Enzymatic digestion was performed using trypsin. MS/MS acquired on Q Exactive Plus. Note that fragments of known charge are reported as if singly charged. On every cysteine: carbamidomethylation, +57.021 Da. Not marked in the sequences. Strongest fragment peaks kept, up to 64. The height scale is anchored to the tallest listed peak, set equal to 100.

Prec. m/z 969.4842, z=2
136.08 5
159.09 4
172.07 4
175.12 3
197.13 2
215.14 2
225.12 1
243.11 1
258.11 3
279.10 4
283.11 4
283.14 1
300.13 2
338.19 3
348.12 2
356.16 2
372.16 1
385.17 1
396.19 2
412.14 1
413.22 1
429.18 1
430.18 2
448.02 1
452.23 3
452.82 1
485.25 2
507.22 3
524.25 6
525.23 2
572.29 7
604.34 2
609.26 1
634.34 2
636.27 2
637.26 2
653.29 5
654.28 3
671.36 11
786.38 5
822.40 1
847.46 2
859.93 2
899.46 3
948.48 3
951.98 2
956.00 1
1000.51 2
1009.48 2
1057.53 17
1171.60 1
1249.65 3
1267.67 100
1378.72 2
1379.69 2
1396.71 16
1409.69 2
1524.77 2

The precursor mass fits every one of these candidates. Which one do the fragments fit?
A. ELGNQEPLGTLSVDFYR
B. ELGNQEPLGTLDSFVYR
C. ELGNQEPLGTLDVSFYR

ELGNQEPLGTLDVSFYR (C). b and y ions that find a matching peak: 11 for A, 11 for B and 13 for C.

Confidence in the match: firm
Peak annotations: 136.08 = imm. Y | 172.07 = internal GN | 175.12 = y1 | 215.14 = a2 | 225.12 = b2-H2O | 258.11 = internal QE | 300.13 = internal GNQ | 338.19 = y2 | 396.19 = b4-H2O | 413.22 = internal LGNQ | 429.18 = internal GNQE | 485.25 = y3 | 524.25 = b5-H2O | 525.23 = b5-NH3 | 572.29 = y4 | 634.34 = y11++ | 653.29 = b6-H2O | 654.28 = b6-NH3 | 671.36 = y5 | 786.38 = y6 | 899.46 = y7 | 1000.51 = y8 | 1057.53 = y9 | 1267.67 = y11 | 1379.69 = y12-NH3 | 1396.71 = y12 | 1524.77 = y13